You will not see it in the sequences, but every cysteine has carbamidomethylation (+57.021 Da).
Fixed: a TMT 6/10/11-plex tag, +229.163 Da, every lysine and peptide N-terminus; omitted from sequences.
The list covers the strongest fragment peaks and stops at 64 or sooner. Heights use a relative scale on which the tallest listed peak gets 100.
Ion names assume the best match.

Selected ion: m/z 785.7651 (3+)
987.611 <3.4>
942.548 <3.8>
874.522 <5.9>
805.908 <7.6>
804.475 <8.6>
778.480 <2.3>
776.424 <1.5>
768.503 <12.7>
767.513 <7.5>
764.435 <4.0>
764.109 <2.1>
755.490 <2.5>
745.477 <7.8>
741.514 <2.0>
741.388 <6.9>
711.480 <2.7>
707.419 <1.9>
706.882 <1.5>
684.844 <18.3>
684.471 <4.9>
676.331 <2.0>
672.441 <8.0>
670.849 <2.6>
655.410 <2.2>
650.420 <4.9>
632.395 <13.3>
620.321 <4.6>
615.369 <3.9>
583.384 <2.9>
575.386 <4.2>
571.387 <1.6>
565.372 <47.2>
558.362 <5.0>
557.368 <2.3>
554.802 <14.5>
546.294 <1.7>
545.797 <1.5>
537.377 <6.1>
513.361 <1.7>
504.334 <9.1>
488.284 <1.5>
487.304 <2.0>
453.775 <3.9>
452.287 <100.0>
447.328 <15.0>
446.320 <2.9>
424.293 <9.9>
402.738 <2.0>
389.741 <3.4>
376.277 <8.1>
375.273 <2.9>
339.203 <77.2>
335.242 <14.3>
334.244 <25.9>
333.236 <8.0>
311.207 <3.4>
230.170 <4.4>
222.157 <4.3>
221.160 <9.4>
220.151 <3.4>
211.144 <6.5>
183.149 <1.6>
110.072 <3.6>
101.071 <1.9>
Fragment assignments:
m/z 376.277: y1
m/z 504.334: y2
m/z 632.395: y3
m/z 745.477: y4
m/z 874.522: y5
m/z 987.611: y6
m/z 513.361: b3
m/z 650.420: b4
m/z 778.480: b5
m/z 389.741: b5^2+
m/z 453.775: b6^2+
m/z 554.802: b8^2+
m/z 620.321: b9^2+
m/z 684.844: b10^2+
m/z 741.388: b11^2+
m/z 805.908: b12^2+
m/z 487.304: y2-NH3
m/z 615.369: y3-NH3
m/z 488.284: b7-H2O^2+
m/z 545.797: b8-H2O^2+
m/z 546.294: b8-NH3^2+
m/z 676.331: b10-NH3^2+
m/z 101.071: imm. Q
m/z 110.072: imm. H
m/z 230.170: cleaved tag
Peptide candidates: {"LLGHQQSDMELEIQQK": 0.99}
PTMs: only the fixed ones
Calculated monoisotopic mass: 2354.2670 Da
Precursor mass error: +2.8 ppm
Share of listed intensity explained: 25%
Bonds covered: 12 of 15
Precursor neutral mass: 2354.273 Da
Stretches of unproven order: L1-G3, S7-D8

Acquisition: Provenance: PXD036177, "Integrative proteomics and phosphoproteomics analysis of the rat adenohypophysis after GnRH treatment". Sample: Rattus norvegicus. Conditions of this sample: material: adenohypophysis; multiplexed conditions: negative control and GnRH (gonadorelin) treated. The digesting enzyme was trypsin. The instrument in this experiment was Q Exactive HF; ions were fragmented by HCD.